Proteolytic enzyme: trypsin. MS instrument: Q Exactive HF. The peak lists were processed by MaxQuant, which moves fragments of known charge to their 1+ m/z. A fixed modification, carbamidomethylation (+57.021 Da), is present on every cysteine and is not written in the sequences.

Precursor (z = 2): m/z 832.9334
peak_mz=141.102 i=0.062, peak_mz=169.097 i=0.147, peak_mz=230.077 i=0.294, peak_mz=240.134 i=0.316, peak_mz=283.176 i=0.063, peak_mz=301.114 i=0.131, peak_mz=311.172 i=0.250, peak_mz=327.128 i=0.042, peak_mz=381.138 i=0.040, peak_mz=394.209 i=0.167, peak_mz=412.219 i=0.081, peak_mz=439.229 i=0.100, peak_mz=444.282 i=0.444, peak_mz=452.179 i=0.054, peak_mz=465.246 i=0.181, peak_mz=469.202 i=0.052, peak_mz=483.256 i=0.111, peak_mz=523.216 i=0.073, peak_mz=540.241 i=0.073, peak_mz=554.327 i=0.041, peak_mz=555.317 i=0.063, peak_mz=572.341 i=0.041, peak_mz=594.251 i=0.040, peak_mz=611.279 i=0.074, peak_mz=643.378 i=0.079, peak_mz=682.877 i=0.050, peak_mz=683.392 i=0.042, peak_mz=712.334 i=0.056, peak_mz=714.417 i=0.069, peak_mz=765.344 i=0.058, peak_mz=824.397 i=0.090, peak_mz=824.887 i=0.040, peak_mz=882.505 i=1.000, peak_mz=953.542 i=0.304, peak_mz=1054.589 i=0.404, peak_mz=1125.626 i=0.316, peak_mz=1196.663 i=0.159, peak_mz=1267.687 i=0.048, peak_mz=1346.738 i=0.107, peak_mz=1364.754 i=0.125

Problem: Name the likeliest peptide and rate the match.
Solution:
- DNAPAAATAPAAAQPTVK, probability 99%

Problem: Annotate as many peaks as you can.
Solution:
882.505,y9
444.282,y4
1054.589,y11
240.134,internal-APA
1125.626,y12
953.542,y10
230.077,b2
311.172,internal-APAA
1196.663,y13
169.097,internal-AP
301.114,b3
1364.754,y15
483.256,internal-PAAATA
1346.738,y15-H2O
439.229,internal-PAAAQ
412.219,internal-PAAAT
643.378,y6
611.279,b7
540.241,b6
523.216,b6-NH3
714.417,y7
555.317,y5-NH3
141.102,internal-AP-CO
452.179,b5-NH3
469.202,b5
682.877,y15^2
554.327,y5-H2O
572.341,y5
594.251,b7-NH3
381.138,b4-NH3

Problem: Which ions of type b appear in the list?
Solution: b2, b3, b5, b6 and b7.

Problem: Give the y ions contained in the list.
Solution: y4, y5, y6, y7, y9, y10, y11, y12, y13 and y15.

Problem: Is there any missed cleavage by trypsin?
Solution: Zero missed sites.

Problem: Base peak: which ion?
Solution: The ion observed at m/z 882.505 is y9. It represents the last 9 residues (PAAAQPTVK), charge 1+.